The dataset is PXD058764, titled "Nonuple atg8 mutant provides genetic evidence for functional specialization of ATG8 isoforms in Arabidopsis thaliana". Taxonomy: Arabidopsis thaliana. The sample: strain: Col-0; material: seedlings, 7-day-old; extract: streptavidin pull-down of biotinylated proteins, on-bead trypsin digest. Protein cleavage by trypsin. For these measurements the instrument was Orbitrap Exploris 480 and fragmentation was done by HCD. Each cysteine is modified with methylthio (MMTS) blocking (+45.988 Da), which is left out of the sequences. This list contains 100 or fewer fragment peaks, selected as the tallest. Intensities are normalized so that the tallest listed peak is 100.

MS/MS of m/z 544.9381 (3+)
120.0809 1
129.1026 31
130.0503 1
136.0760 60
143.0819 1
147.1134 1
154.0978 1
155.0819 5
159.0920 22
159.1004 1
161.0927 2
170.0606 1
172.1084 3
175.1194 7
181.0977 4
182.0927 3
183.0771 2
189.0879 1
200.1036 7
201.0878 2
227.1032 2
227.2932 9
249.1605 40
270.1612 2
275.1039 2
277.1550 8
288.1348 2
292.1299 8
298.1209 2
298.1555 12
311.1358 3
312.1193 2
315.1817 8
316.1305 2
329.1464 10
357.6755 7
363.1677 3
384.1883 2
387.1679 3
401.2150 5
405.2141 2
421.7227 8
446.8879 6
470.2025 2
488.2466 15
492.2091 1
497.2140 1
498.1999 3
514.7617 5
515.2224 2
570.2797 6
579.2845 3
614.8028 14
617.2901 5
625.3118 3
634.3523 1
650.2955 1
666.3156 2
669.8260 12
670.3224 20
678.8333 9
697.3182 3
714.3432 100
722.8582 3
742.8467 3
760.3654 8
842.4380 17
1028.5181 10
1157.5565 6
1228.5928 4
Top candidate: LYQAEWKPESPER, 99%
Modified residues: none; Molecular formula: C74H109N19O23; Calculated mass: 1631.7944 Da; Error: -1.2 ppm; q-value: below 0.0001; Measured neutral mass: 1631.792 Da; Order taken from the database: P11-E12
Assigned peaks: 714.3432: y6 | 136.0760: imm. Y | 249.1605: a2 | 159.0920: imm. W | 670.3224: y11-NH3²⁺ | 842.4380: y7 | 488.2466: y4 | 614.8028: y10²⁺ | 669.8260: y11-H2O²⁺ | 1028.5181: y8 | 329.1464: internal-QAE | 678.8333: y11²⁺ | 315.1817: internal-WK | 760.3654: y12²⁺ | 421.7227: y7²⁺ | 292.1299: internal-YQ | 277.1550: b2 | 357.6755: y6²⁺ | 200.1036: internal-QA | 175.1194: y1 | 1157.5565: y9 | 570.2797: y9-H2O²⁺ | 401.2150: y3 | 617.2901: y5 | 514.7617: y8²⁺ | 1228.5928: y10 | 579.2845: y9²⁺ | 172.1084: internal-QA-CO | 363.1677: internal-YQA | 697.3182: y6-NH3 | 311.1358: internal-QAE-H2O | 387.1679: internal-AEW | 384.1883: y3-NH3 | 183.0771: internal-AE-H2O | 201.0878: internal-AE | 288.1348: internal-EW-CO | 515.2224: internal-QAEW | 316.1305: internal-EW | 405.2141: b3 | 298.1209: internal-EW-H2O | 227.1032: internal-PE | 492.2091: internal-YQAE